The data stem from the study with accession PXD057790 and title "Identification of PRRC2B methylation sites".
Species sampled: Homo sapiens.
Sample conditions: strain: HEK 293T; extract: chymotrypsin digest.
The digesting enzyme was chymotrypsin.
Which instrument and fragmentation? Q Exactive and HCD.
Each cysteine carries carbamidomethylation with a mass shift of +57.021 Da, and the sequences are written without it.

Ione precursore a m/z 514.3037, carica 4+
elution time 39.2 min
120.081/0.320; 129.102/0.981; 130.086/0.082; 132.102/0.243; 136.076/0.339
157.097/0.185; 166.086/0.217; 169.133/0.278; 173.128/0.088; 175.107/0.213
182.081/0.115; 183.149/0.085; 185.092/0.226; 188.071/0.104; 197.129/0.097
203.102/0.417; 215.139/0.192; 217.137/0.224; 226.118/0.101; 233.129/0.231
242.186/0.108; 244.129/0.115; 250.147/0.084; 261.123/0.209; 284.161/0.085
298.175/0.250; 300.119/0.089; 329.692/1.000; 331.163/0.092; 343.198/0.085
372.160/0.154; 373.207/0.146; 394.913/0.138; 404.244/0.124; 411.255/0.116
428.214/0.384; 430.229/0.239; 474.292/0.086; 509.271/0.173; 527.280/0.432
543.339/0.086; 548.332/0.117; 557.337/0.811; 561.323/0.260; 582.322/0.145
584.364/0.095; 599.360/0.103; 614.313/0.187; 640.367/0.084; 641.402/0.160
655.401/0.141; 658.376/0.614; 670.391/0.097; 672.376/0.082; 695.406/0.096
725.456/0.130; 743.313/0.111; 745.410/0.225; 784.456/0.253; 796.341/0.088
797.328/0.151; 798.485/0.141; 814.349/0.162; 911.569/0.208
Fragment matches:
- y1, 132.10
- Imm-Y, 136.08
- int PV-CO, 169.13
- a2, 175.11
- b2-H2O, 185.09
- int PV, 197.13
- b2, 203.10
- int TI, 215.14
- int PY-CO, 233.13
- int IK, 242.19
- int DK, 244.13
- int PY, 261.12
- int PVS, 284.16
- b3-H2O, 298.18
- int PSD, 300.12
- y6++, 329.69
- int SDK, 331.16
- int DKV, 343.20
- y7++, 373.21
- b11+++, 404.24
- int PSDK, 428.21
- int SDKV, 430.23
- y4, 474.29
- int PSDKV, 527.28
- b10-H2O++, 548.33
- b10++, 557.34
- y5, 561.32
- y6-H2O, 640.37
- b12++, 655.40
- y6, 658.38
- b7, 725.46
- y7, 745.41
Putative peptide: TTIKAPLKPYPVSPSDKVL [0.99]
Modified residues: none
Calculated monoisotopic mass: 2053.1823 Da
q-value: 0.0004
Source protein: Isoleucine--tRNA ligase, cytoplasmic (IARS1, P41252)
Taxon: Homo sapiens
Stretches of unproven order: I3-L7, K8-Y10, D16-V18